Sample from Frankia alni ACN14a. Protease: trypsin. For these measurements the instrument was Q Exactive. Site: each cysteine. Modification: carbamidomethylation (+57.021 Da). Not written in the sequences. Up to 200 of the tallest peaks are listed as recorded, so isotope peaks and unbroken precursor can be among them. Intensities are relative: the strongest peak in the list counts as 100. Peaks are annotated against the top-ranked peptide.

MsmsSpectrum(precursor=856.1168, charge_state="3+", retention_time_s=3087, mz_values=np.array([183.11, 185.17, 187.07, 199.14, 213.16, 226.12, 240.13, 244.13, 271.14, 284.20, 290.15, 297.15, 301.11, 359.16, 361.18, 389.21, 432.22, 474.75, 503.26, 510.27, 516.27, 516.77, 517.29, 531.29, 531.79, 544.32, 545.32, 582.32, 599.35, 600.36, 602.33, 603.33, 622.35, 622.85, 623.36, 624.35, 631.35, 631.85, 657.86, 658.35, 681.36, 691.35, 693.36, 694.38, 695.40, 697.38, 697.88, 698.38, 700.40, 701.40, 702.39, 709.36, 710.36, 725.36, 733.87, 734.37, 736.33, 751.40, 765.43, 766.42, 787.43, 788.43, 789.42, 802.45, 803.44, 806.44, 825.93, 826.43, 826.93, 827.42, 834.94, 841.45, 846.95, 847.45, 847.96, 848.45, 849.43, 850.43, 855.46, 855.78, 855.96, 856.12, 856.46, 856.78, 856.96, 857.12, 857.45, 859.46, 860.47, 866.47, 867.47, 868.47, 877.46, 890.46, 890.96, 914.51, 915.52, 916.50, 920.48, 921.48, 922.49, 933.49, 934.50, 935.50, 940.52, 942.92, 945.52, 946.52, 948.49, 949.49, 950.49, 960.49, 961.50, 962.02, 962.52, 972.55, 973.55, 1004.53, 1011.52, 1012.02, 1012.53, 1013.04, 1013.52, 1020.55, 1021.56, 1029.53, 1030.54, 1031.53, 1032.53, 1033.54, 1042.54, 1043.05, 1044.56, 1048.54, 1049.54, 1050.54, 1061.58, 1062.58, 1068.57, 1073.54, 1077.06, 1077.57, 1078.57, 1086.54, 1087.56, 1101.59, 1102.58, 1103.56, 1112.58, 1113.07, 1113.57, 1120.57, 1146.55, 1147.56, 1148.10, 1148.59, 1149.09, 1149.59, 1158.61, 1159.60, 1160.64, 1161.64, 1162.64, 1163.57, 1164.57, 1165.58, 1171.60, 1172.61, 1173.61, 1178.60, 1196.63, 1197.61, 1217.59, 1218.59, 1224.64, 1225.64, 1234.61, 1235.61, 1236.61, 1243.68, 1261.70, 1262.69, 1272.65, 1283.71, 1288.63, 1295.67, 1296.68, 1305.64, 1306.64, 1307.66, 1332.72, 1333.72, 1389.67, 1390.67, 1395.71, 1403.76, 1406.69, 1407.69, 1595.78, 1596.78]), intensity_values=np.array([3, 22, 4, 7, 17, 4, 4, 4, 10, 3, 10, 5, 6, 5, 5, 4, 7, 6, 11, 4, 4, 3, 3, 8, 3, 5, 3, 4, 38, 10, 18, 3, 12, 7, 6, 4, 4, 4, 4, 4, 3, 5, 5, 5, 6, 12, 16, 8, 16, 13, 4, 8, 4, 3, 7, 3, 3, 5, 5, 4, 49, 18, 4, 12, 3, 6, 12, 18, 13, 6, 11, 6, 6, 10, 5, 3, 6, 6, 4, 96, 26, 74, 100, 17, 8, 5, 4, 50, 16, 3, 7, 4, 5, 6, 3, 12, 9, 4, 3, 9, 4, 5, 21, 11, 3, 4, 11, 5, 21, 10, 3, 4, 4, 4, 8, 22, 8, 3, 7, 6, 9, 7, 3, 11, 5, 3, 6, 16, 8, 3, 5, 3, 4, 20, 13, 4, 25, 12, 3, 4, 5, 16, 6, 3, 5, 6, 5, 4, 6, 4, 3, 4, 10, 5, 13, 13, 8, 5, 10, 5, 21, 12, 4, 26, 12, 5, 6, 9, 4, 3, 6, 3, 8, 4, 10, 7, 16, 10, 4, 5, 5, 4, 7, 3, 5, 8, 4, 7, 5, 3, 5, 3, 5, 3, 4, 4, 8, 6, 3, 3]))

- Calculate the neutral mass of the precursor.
  Neutral mass: 2565.329 Da; formula: (m/z − 1.00728) × 3.

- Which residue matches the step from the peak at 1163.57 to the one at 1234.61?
  Taking the difference yields 71.04, in agreement with alanine (A), residue mass 71.04.

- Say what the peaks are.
  * 185.17 = a2
* 187.07 = int. AD
* 213.16 = b2
* 226.12 = int. TAA-H2O
* 240.13 = int. PAA
* 244.13 = int. TAA
* 284.20 = b3
* 290.15 = y2
* 301.11 = int. ADN
* 359.16 = int. TAAD
* 389.21 = y3
* 474.75 = b10^2+
* 516.27 = y9-NH3^2+
* 516.77 = y9-NH3^2+ M+1
* 531.29 = b11^2+
* 531.79 = b11^2+ M+1
* 582.32 = y5-NH3
* 599.35 = y5
* 600.36 = y5 M+1
* 622.35 = b13-H2O^2+
* 622.85 = b13-H2O^2+ M+1
* 631.35 = b13^2+
* 631.85 = b13^2+ M+1
* 657.86 = b14-H2O^2+
* 658.35 = b14-NH3^2+
* 691.35 = b7-H2O
* 700.40 = y6
* 702.39 = b15^2+
* 709.36 = b7
* 710.36 = b7 M+1
* 751.40 = b16-NH3^2+
* 787.43 = y7
* 788.43 = y7 M+1
* 850.43 = prec-NH3^3+
* 877.46 = b9
* 890.46 = b18^2+
* 890.96 = b18^2+ M+1
* 916.50 = y8-H2O
* 920.48 = y18-H2O^2+
* 934.50 = y8
* 935.50 = y8 M+1
* 948.49 = b10
* 949.49 = b10 M+1
* 950.49 = b10 M+2
* 1030.54 = y9-H2O
* 1031.53 = y9-NH3
* 1032.53 = y9-NH3 M+1
* 1044.56 = b11-NH3
* 1048.54 = y9
* 1049.54 = y9 M+1
* 1050.54 = y9 M+2
* 1061.58 = b11
* 1062.58 = b11 M+1
* 1146.55 = y10-NH3
* 1147.56 = y10-NH3 M+1
* 1160.64 = b12
* 1161.64 = b12 M+1
* 1162.64 = b12 M+2
* 1163.57 = y10
* 1164.57 = y10 M+1
* 1165.58 = y10 M+2
* 1217.59 = y11-NH3
* 1218.59 = y11-NH3 M+1
* 1234.61 = y11
* 1235.61 = y11 M+1
* 1236.61 = y11 M+2
* 1243.68 = b13-H2O
* 1261.70 = b13
* 1262.69 = b13 M+1
* 1288.63 = y12-NH3
* 1305.64 = y12
* 1306.64 = y12 M+1
* 1307.66 = y12 M+2
* 1332.72 = b14
* 1333.72 = b14 M+1
* 1389.67 = y13-NH3
* 1390.67 = y13-NH3 M+1
* 1403.76 = b15
* 1406.69 = y13
* 1407.69 = y13 M+1

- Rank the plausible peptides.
  LVANSSHPAALVTAADNFSTPLVDR (prob. 99%)